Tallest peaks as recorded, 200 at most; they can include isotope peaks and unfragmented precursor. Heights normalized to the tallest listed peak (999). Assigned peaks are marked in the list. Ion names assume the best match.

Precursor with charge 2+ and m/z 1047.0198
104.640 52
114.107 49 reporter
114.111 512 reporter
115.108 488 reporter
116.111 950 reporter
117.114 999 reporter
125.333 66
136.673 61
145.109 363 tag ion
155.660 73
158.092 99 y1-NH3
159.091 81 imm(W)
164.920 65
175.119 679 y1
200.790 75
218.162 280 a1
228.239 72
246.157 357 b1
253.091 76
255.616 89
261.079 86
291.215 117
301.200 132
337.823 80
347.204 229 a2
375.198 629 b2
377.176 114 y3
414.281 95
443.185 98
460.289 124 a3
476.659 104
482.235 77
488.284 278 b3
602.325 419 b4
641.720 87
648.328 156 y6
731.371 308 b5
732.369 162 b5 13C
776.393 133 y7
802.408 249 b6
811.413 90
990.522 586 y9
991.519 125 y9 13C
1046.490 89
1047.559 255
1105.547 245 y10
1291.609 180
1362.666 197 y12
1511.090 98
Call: (+144.10)-TELNEAWDTLQGLTSDR
Match probability: 99%
Could also be: n/a
Calculated monoisotopic mass: 2092.0195 Da
Mass error: +2.7 ppm
Backbone bonds with an ion: 12 of 16
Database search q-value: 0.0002
From protein: Spectrin alpha chain, erythrocytic 1 (Spta1, P08032)
Neutral mass: 2092.025 Da
Residues the ladder does not order: T9-L10, G12-T14, S15-D16

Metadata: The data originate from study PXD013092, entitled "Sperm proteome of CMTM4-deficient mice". This one is from Mus musculus. Cmtm4 knockout mice made by CRISPR-Cas9 show male infertility. Sperm proteins from pooled knockout and wild-type mice were compared by iTRAQ-labelled quantitative proteomics. Sample details: material: sperm; itraq mix: Cmtm4 knockout and wild type. The protease used was trypsin. Acquired on Q Exactive.